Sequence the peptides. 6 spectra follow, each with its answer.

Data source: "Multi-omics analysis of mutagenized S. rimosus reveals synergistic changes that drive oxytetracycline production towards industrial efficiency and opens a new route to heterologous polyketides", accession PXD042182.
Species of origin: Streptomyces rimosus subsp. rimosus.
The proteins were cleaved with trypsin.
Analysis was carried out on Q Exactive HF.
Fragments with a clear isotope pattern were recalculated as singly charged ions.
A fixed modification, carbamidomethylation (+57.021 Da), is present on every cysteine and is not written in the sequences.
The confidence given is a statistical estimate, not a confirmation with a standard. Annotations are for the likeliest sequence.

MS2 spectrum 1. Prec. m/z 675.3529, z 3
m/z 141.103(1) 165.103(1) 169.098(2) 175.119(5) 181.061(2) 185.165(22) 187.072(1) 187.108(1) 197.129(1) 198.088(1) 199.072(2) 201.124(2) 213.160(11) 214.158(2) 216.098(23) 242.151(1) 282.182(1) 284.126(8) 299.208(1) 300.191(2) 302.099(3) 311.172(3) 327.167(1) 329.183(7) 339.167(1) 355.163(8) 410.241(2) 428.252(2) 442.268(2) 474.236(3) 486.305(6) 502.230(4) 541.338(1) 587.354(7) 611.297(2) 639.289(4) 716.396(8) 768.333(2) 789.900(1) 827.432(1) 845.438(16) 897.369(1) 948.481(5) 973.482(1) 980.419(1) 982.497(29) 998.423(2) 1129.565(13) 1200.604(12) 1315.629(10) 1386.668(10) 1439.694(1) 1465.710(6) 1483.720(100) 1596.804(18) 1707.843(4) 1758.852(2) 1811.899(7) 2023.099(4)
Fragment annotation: {"175.119": "y1", "486.305": "y4", "587.354": "y5", "716.396": "y6", "845.438": "y7", "982.497": "y8", "1129.565": "y9", "1200.604": "y10", "1315.629": "y11", "1386.668": "y12", "1483.720": "y13", "1596.804": "y14", "1811.899": "y16", "213.160": "b2", "300.191": "b3", "428.252": "b4", "541.338": "b5", "827.432": "y7-H2O", "1465.710": "y13-H2O", "789.900": "y14-H2O++", "1707.843": "y15-NH3", "282.182": "b3-H2O", "410.241": "b4-H2O", "185.165": "a2", "141.103": "internal-PA-CO", "169.098": "internal-PA", "187.072": "internal-AD", "198.088": "internal-SQ-H2O", "201.124": "internal-LS", "216.098": "internal-SQ", "242.151": "internal-QL", "284.126": "internal-PAD", "311.172": "internal-LSQ-H2O", "329.183": "internal-LSQ", "355.163": "internal-PADA", "442.268": "internal-LSQL", "502.230": "internal-PADAF", "639.289": "internal-PADAFH"}
First choice: VLSQLPADAFHEETPTLR - 99%
Mods: none | Monoisotopic mass: 2023.0375 Da | Precursor error: -0.3 ppm

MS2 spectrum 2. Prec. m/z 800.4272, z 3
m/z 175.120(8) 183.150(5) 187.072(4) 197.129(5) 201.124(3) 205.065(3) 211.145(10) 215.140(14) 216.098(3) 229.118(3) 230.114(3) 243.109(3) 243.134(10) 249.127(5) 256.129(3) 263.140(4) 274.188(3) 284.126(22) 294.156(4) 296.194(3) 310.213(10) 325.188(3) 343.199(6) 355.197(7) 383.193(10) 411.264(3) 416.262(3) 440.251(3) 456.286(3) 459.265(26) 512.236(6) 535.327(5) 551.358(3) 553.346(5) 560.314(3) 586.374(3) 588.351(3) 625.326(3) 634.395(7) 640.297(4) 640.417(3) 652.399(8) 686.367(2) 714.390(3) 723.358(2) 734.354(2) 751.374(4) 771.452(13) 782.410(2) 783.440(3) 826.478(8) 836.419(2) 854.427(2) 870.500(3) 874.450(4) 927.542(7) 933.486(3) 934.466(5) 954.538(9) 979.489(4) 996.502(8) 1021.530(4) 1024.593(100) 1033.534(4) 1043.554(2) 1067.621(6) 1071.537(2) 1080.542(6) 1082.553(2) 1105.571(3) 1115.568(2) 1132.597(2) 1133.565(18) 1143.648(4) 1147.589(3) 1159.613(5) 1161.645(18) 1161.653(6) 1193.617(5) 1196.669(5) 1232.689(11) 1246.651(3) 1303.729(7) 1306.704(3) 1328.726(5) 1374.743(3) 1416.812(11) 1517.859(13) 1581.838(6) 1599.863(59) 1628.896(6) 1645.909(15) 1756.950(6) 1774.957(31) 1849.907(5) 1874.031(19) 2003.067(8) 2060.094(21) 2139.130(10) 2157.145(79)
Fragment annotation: {"175.120": "y1", "416.262": "y4", "586.374": "y6", "771.452": "y8", "927.542": "y10", "1024.593": "y11", "1161.645": "y12", "1232.689": "y13", "1303.729": "y14", "1416.812": "y15", "1517.859": "y16", "1645.909": "y17", "1774.957": "y18", "1874.031": "y19", "2003.067": "y20", "2060.094": "y21", "2157.145": "y22", "243.134": "b2", "625.326": "b6", "1628.896": "y17-NH3", "1756.950": "y18-H2O", "2139.130": "y22-H2O", "934.466": "b19-NH3++", "1033.534": "b21-NH3++", "215.140": "a2", "187.072": "internal-GE", "201.124": "internal-EV-CO", "229.118": "internal-EV", "230.114": "internal-QT", "284.126": "internal-EPG", "325.188": "internal-QTL-H2O", "343.199": "internal-QTL", "383.193": "internal-PGEV", "512.236": "internal-PGEVE", "640.297": "internal-PGEVEQ"}
First choice: IEPGEVEQTLAAHPGVGQAVVAAR - 99%
Mods: none | Monoisotopic mass: 2398.2605 Da | Precursor error: -0.3 ppm

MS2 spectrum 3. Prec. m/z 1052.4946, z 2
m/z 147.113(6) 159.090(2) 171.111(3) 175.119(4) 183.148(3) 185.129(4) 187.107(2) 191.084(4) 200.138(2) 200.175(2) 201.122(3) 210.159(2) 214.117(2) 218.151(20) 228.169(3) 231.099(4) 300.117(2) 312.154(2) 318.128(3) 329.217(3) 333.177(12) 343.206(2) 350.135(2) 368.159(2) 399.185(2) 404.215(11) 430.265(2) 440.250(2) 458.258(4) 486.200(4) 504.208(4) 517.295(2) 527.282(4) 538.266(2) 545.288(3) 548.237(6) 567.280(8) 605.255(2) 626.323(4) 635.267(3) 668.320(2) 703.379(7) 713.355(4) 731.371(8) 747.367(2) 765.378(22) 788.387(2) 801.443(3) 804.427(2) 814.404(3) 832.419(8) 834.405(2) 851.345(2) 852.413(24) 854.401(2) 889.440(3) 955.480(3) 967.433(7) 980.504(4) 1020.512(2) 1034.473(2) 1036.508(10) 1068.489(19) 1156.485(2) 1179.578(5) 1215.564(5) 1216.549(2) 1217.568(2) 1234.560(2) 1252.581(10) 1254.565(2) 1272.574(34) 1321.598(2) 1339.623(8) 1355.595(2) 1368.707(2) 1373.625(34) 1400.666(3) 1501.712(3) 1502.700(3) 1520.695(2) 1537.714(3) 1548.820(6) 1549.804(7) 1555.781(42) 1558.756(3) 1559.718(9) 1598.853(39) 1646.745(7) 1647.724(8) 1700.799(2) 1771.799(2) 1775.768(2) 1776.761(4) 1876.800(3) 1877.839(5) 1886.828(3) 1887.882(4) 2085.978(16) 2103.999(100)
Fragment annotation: {"147.113": "y1", "218.151": "y2", "333.177": "y3", "404.215": "y4", "567.280": "y5", "668.320": "y6", "765.378": "y7", "852.413": "y8", "967.433": "y9", "1068.489": "y10", "1215.564": "y11", "1272.574": "y12", "1373.625": "y13", "1559.718": "y14", "1646.745": "y15", "1775.768": "y16", "1876.800": "y17", "228.169": "b2", "329.217": "b3", "458.258": "b4", "545.288": "b5", "731.371": "b6", "832.419": "b7", "889.440": "b8", "1036.508": "b9", "1252.581": "b11", "1339.623": "b12", "1537.714": "b14", "1700.799": "b15", "1771.799": "b16", "1886.828": "b17", "200.138": "y2-H2O", "201.122": "y2-NH3", "747.367": "y7-H2O", "834.405": "y8-H2O", "1254.565": "y12-H2O", "1355.595": "y13-H2O", "210.159": "b2-H2O", "440.250": "b4-H2O", "527.282": "b5-H2O", "713.355": "b6-H2O", "814.404": "b7-H2O", "1234.560": "b11-H2O", "1321.598": "b12-H2O", "1520.695": "b14-NH3", "200.175": "a2", "430.265": "a4", "517.295": "a5", "703.379": "a6", "804.427": "a7", "231.099": "internal-TE", "300.117": "internal-DSP", "318.128": "internal-TES", "350.135": "internal-YAD", "504.208": "internal-TESW", "548.237": "internal-PTYAD", "159.090": "immonium W"}
First choice: KVTESWTGFTDSPTYADAK - 99%
Mods: none | Monoisotopic mass: 2102.9797 Da | Precursor error: -2.4 ppm

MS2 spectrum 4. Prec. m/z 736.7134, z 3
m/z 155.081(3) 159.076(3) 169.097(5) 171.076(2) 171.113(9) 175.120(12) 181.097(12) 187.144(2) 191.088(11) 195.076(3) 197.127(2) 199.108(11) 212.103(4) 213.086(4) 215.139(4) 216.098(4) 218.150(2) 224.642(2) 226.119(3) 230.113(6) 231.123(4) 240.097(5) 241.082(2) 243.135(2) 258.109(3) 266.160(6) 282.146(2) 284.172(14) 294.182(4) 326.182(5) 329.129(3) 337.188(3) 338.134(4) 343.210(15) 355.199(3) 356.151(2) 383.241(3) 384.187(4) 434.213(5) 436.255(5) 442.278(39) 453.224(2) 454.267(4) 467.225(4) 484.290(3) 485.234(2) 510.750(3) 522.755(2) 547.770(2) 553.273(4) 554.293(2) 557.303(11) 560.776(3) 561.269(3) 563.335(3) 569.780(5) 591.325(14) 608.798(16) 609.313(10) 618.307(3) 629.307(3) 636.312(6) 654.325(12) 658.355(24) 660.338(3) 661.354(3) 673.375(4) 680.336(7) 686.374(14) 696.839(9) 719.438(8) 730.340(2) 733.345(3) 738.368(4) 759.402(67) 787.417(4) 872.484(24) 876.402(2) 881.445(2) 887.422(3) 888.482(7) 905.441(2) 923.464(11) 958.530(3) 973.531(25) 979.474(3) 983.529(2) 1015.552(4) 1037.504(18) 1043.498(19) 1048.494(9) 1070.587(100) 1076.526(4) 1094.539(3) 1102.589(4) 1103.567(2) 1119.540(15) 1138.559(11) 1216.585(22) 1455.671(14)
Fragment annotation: {"175.120": "y1", "343.210": "y3", "442.278": "y4", "557.303": "y5", "658.355": "y6", "759.402": "y7", "872.484": "y8", "973.531": "y9", "1070.587": "y10", "553.273": "b5", "654.325": "b6", "923.464": "b9", "1037.504": "b10", "1138.559": "b11", "569.780": "b11++", "618.307": "b12++", "326.182": "y3-NH3", "434.213": "b4-H2O", "636.312": "b6-H2O", "905.441": "b9-H2O", "453.224": "b9-H2O++", "560.776": "b11-H2O++", "561.269": "b11-NH3++", "159.076": "a2", "169.097": "internal-PA", "171.113": "internal-TP-CO", "181.097": "internal-TP-H2O", "187.144": "internal-TI-CO", "197.127": "internal-VP", "199.108": "internal-TP", "215.139": "internal-TI", "216.098": "internal-NT", "266.160": "internal-KH", "384.187": "internal-PTAN", "485.234": "internal-PTANT"}
First choice: ADKHTTPTANTPTITTDVPAR - 99%
Mods: none | Monoisotopic mass: 2207.1182 Da | Precursor error: +0.1 ppm

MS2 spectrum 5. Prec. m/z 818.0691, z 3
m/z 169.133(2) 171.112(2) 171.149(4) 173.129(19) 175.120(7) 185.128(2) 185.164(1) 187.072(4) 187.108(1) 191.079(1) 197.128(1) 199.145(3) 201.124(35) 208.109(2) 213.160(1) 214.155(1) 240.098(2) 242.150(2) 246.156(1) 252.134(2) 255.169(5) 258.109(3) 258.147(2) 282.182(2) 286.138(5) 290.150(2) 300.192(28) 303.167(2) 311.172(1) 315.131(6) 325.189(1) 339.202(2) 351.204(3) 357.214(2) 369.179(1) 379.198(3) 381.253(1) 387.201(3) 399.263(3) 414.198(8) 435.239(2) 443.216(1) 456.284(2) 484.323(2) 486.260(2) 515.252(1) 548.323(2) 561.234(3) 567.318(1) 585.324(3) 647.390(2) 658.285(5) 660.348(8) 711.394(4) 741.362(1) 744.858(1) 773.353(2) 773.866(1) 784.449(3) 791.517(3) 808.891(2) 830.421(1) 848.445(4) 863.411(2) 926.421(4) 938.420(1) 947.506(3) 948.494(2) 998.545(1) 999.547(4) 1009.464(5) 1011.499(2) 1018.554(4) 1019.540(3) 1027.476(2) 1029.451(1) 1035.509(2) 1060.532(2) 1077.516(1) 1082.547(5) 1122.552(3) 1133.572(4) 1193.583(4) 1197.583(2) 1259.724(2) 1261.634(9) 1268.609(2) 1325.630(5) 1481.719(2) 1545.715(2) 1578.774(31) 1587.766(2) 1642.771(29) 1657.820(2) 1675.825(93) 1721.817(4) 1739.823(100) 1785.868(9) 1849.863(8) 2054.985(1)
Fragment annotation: {"175.120": "y1", "435.239": "y3", "548.323": "y4", "711.394": "y5", "848.445": "y6", "1082.547": "y8", "1197.583": "y9", "1268.609": "y10", "1325.630": "y11", "744.858": "y12++", "1545.715": "y13", "1642.771": "y14", "1739.823": "y15", "1027.476": "y18++", "201.124": "b2", "300.192": "b3", "399.263": "b4", "456.284": "b5", "585.324": "b6", "484.323": "y4-CH4SO", "647.390": "y5-CH4SO", "784.449": "y6-CH4SO", "947.506": "y7-CH4SO", "1018.554": "y8-CH4SO", "1133.572": "y9-CH4SO", "1261.634": "y11-CH4SO", "1481.719": "y13-CH4SO", "1578.774": "y14-CH4SO", "1675.825": "y15-CH4SO", "1721.817": "y15-H2O", "1849.863": "y16-H2O", "282.182": "b3-H2O", "381.253": "b4-H2O", "567.318": "b6-H2O", "173.129": "a2", "171.149": "internal-VV-CO", "185.164": "internal-LV-CO", "187.072": "internal-GE", "199.145": "internal-VV", "213.160": "internal-LV", "240.098": "internal-EQ-H2O", "252.134": "internal-PPG", "258.109": "internal-EQ", "286.138": "internal-VGE", "315.131": "internal-GEQ", "414.198": "internal-VGEQ", "561.234": "internal-PGYGAD"}
First choice: SLVVGEQPPGYGADAYHYILM[+15.9949]R - 99%
Mods: oxidation on M21 | Monoisotopic mass: 2451.1893 Da | Precursor error: -1.6 ppm

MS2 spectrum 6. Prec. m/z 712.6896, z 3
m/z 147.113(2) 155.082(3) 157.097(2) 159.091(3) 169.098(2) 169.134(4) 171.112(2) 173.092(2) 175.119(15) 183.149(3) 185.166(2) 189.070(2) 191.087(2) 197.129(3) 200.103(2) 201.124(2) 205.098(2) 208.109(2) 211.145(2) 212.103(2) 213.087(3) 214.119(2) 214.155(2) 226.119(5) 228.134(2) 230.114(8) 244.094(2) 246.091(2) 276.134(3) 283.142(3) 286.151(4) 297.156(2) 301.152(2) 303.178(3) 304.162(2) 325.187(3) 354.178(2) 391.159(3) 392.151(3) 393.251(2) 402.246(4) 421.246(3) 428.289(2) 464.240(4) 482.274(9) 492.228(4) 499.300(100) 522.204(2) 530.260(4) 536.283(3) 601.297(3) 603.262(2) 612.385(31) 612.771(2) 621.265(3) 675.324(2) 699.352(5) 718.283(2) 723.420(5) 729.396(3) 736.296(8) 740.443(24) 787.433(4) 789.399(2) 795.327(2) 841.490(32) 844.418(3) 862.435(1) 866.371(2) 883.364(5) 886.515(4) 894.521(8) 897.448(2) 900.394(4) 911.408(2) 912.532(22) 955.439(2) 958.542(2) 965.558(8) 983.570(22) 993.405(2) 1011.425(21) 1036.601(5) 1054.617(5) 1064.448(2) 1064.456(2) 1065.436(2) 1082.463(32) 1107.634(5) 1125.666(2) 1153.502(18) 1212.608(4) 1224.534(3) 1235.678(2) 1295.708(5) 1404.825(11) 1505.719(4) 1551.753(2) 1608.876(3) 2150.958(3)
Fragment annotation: {"175.119": "y1", "303.178": "y2", "402.246": "y3", "499.300": "y4", "612.385": "y5", "740.443": "y6", "841.490": "y7", "421.246": "y7++", "912.532": "y8", "983.570": "y9", "157.097": "b2", "492.228": "b5", "621.265": "b6", "736.296": "b7", "883.364": "b8", "1011.425": "b9", "1082.463": "b10", "1153.502": "b11", "1224.534": "b12", "286.151": "y2-NH3", "482.274": "y4-NH3", "723.420": "y6-NH3", "894.521": "y8-H2O", "965.558": "y9-H2O", "1036.601": "y10-H2O", "1107.634": "y11-H2O", "1235.678": "y12-H2O", "603.262": "b6-H2O", "718.283": "b7-H2O", "1064.448": "b10-H2O", "1065.436": "b10-NH3", "155.082": "internal-AT-H2O", "169.134": "internal-PV-CO", "173.092": "internal-AT", "183.149": "internal-IP-CO", "189.070": "internal-GM", "197.129": "internal-PV", "200.103": "internal-QA", "205.098": "internal-GF", "211.145": "internal-IP", "212.103": "internal-TQ-H2O", "214.119": "internal-AAA", "228.134": "internal-VQ", "230.114": "internal-TQ", "246.091": "internal-GMG", "276.134": "internal-FQ", "283.142": "internal-ATQ-H2O", "301.152": "internal-ATQ", "325.187": "internal-PVQ", "391.159": "internal-DFQ"}
First choice: VGMGFEDFQAAAATQIPVQR - 99%
Mods: none | Monoisotopic mass: 2135.0470 Da | Precursor error: -0.0 ppm